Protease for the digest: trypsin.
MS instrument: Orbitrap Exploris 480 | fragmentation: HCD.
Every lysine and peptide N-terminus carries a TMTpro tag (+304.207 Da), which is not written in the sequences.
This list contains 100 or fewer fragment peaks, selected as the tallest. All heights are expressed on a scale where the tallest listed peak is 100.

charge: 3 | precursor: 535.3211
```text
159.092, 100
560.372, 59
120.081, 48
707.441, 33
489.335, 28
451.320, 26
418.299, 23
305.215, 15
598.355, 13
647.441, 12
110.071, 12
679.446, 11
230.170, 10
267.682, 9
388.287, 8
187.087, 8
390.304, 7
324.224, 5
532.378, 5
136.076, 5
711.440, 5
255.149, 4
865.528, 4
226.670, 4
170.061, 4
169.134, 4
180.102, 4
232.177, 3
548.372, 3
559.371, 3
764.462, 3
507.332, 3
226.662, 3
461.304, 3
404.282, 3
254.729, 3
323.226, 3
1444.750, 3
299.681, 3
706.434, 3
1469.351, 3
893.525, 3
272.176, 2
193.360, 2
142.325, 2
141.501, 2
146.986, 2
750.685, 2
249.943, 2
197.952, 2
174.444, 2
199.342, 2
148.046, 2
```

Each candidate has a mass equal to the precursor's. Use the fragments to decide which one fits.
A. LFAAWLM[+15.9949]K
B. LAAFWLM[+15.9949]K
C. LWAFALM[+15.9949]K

B = LAAFWLM[+15.9949]K. For the b and y ions, the match counts are 7 for A, 9 for B and 6 for C.

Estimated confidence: almost certain, 99%
Peak assignments: 159.092: immonium W, 560.372: b3, 120.081: immonium F, 707.441: b4, 489.335: b2, 451.320: y1, 418.299: b1, 305.215: cleaved tag, 598.355: y2, 647.441: y3-CH4SO, 679.446: a4, 267.682: y2-CH4SO++, 390.304: a1, 532.378: a3, 711.440: y3, 865.528: a5, 299.681: y2++, 893.525: b5